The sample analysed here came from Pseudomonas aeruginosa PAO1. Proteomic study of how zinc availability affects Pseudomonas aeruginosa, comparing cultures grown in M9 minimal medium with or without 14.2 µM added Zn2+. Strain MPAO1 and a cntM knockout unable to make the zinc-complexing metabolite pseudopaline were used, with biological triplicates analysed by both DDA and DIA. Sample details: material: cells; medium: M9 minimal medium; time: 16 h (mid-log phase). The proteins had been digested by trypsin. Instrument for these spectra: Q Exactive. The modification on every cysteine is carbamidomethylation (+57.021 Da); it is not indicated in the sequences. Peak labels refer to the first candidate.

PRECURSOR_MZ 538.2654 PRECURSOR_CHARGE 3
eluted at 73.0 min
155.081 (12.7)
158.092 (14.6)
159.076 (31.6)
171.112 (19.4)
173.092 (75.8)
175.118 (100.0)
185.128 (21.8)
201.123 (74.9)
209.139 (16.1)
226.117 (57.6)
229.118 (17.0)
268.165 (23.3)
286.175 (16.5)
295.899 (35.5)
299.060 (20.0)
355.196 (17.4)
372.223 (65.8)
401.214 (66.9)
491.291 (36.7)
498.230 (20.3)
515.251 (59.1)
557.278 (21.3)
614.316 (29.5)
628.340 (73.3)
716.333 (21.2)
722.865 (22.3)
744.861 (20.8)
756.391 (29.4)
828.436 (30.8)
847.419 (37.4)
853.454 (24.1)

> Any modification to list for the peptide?
No modifications to list.

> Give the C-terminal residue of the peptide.
R, that is, arginine.

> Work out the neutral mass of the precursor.
1611.774 Da. Working: subtract the proton mass 1.00728 from the m/z, then multiply by 3.

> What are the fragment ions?
175.118 → y1+ +R
401.214 → y3+ +PE
515.251 → y4+ +N
628.340 → y5+ +I
756.391 → y6+ +Q
853.454 → y7+ +P
173.092 → b2+ +AT
286.175 → b3+ +I
158.092 → y1-NH3+
498.230 → y4-NH3+
155.081 → b2-H2O+
268.165 → b3-H2O+
185.128 → int(IA)
226.117 → int(PQ)

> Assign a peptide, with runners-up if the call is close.
ATIAADCGPQINPER, almost certain

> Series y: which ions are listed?
y1, y3, y4, y5, y6 and y7.